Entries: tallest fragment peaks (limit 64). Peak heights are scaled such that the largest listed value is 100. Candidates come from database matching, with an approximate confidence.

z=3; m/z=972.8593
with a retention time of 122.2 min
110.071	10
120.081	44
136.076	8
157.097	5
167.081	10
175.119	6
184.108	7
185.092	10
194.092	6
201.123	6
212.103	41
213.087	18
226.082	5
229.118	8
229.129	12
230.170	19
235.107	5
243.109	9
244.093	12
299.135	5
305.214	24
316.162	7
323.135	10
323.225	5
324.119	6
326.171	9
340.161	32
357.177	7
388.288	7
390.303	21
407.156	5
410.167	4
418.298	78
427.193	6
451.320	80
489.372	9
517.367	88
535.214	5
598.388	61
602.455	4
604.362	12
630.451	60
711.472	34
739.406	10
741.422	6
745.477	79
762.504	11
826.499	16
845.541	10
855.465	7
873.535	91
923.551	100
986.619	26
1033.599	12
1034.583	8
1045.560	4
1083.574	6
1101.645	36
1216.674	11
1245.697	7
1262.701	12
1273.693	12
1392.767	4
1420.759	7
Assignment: [+304.2071]-LVIDQIDN[+0.9840]GFFSPNQPDLFK[+304.2071]
Certainty: confident, 99%
Precursor error: -0.2 ppm; Share of listed intensity explained: 87%; Backbone bonds with an ion: 16 of 19; From protein: Glycogen phosphorylase, liver form (Pygl, Q9ET01); Residues: 741-760; Residues whose order the peaks leave open: F11-S12, P13-Q15
Fragment annotation: 120.08 Imm-F | 157.10 int(SP-CO) | 167.08 int(SP-H2O) | 184.11 int(PN-CO) | 185.09 int(SP) | 201.12 int(ID-CO) | 212.10 int(PN) | 213.09 int(PD) | 229.12 int(ID) | 235.11 int(FS) | 243.11 int(NQ) | 244.09 int(DQ) | 299.14 int(SPN) | 305.21 whole tag | 326.17 int(PDL) | 340.16 int(PNQ) | 357.18 int(IDQ) | 390.30 a1 | 418.30 b1 | 427.19 int(SPNQ) | 451.32 y1 | 489.37 a2 | 517.37 b2 | 598.39 y2 | 602.46 a3 | 630.45 b3 | 711.47 y3 | 745.48 b4 | 826.50 y4 | 845.54 a5 | 873.54 b5 | 923.55 y5 | 986.62 b6 | 1033.60 y6-H2O | 1034.58 y6-NH3 | 1101.65 b7 | 1216.67 b8 | 1245.70 a9 | 1262.70 y8 | 1273.69 b9 | 1392.77 a10 | 1420.76 b10

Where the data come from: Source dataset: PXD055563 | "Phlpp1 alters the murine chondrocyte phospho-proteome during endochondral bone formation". Sample source (organism): Mus musculus. Sample details: material: chondrocytes; extract: total protein (unenriched); fraction: 07. Proteins were proteolysed with trypsin. Acquisition instrument: Orbitrap Fusion Lumos.